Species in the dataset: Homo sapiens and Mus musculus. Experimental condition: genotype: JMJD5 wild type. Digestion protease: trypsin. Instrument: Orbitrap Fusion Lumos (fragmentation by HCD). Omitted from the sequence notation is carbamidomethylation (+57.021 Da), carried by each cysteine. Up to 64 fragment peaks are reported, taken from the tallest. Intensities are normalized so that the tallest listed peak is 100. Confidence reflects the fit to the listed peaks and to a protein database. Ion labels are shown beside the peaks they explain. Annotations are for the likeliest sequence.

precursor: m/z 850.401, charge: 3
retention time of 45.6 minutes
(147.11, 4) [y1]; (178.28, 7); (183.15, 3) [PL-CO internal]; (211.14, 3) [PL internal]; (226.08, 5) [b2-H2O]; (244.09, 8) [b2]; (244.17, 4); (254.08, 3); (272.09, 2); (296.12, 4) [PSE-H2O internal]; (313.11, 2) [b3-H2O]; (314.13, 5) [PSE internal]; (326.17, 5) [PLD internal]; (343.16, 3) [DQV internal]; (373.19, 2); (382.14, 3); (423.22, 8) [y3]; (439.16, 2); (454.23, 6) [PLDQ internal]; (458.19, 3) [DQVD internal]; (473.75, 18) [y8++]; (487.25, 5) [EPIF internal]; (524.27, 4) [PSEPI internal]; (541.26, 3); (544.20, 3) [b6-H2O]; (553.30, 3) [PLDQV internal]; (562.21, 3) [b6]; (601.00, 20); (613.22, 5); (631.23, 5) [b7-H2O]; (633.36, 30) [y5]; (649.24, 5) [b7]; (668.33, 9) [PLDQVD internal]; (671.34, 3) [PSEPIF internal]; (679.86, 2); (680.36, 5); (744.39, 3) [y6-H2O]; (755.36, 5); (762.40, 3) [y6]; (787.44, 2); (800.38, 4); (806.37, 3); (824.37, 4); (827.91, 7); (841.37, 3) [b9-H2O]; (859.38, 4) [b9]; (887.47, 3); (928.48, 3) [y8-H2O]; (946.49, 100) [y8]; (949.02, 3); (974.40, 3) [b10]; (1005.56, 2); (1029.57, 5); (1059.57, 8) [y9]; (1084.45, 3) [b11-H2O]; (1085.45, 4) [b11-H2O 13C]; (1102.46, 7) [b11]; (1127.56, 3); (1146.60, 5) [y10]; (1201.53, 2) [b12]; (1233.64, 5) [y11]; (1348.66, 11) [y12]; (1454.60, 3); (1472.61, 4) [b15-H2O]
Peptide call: ENSSGSSPLDQVDSSLPSEPIFEK
Probability correct: 99%
Could also be: none
Elemental formula: C108H169N27O44
Calculated mass: 2548.1817 Da
Intensity explained: 75%
Measured neutral mass: 2548.181 Da